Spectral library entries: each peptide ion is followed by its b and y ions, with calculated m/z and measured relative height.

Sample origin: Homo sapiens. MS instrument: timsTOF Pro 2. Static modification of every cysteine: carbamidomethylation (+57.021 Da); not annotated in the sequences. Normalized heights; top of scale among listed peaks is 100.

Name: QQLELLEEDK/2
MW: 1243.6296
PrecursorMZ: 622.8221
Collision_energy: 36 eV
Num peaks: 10
257.124 73 b2
262.140 42 y2
391.182 57 y3
499.251 49 b4
520.225 68 y4
633.309 100 y5
746.393 78 y6
875.436 58 y7
988.520 50 y8
1116.578 51 y9

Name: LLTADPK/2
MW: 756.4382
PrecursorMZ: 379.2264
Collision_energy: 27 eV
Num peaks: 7
227.175 33 b2
244.166 20 y2
328.223 29 b3
430.230 22 y4
531.277 100 y5
611.340 18 b6
644.361 73 y6

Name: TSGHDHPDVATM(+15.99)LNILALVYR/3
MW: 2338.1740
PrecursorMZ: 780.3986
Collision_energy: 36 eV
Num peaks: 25
424.170 66 b8^2
437.251 41 y3
473.704 78 b9^2
550.335 41 y4
559.747 66 b11^2
621.372 41 y5
633.264 56 b12^2
635.253 34 b6
689.806 45 b13^2
734.456 100 y6
746.828 45 b14^2
803.370 72 b15^2
847.333 42 b8
847.540 48 y7
859.912 68 b16^2
895.431 39 b17^2
946.401 48 b9
951.973 55 b18^2
961.583 91 y8
1017.438 29 b10
1074.667 50 y9
1118.486 30 b11
1265.521 34 b12
1393.787 43 y12
1492.649 25 b14

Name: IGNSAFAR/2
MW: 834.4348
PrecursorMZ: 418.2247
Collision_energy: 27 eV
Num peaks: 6
285.156 100 b3
393.224 54 y3
464.262 55 y4
551.294 56 y5
665.337 61 y6
722.358 79 y7

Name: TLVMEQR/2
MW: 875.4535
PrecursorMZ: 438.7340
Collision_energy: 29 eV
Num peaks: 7
215.139 4 b2
303.178 36 y2
314.207 39 b3
432.220 28 y3
563.261 96 y4
662.329 100 y5
775.413 21 y6

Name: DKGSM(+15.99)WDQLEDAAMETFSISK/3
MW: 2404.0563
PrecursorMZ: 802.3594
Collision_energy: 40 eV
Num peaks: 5
581.329 65 y5
682.377 42 y6
732.309 83 b13^2
964.383 100 b8
1084.534 72 y10

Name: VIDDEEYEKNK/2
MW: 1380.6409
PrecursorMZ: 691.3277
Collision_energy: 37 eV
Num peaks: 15
328.187 69 b3
389.251 73 y3
443.214 58 b4
518.293 100 y4
572.256 48 b5
681.357 45 y5
701.299 57 b6
810.399 34 y6
864.362 31 b7
939.442 37 y7
993.405 33 b8
1054.469 46 y8
1169.496 75 y9
1235.543 59 b10
1282.580 35 y10

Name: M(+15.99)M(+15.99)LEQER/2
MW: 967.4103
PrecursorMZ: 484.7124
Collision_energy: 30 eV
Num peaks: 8
304.162 34 y2
408.162 40 b3
432.220 8 y3
537.205 27 b4
561.263 100 y4
665.263 43 b5
674.347 47 y5
821.382 28 y6